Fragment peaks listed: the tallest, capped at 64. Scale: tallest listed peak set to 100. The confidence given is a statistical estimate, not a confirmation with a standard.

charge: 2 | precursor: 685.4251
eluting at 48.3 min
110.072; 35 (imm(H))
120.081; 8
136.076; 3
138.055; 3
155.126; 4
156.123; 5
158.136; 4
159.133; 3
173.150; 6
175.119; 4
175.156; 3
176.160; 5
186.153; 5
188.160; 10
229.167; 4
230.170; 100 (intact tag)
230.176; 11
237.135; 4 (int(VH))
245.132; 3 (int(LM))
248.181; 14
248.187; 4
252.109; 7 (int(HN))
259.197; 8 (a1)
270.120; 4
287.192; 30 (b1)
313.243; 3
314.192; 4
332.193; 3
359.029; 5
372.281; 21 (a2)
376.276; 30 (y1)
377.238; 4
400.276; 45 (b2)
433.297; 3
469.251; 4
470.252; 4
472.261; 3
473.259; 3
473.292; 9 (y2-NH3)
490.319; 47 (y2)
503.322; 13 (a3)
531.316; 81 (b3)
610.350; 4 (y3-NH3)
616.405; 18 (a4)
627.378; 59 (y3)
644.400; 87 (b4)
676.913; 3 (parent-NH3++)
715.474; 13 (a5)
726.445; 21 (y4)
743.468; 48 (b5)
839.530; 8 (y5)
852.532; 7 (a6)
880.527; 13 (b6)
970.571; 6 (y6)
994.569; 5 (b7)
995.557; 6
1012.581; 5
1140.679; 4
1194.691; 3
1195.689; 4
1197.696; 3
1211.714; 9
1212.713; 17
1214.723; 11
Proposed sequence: (tmt)-GLMLVHNK(tmt) (very high, 99%)
Molecular formula: C56[13C]8H110N14[15N]2O14S
Calculated mass: 1368.8317 Da
Intensity explained: 79%
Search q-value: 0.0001
From protein: Glucosamine-6-phosphate deaminase 1 (GNPDA1, P46926)
Protein positions: 257-264
Stretches of unproven order: none

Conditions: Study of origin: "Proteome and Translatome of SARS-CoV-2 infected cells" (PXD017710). Taxon: Homo sapiens. The sample: run type: fraction series; material: cells; fraction: 8. Enzyme used for proteolysis: trypsin. MS/MS on Q Exactive HF, fragmentation by HCD.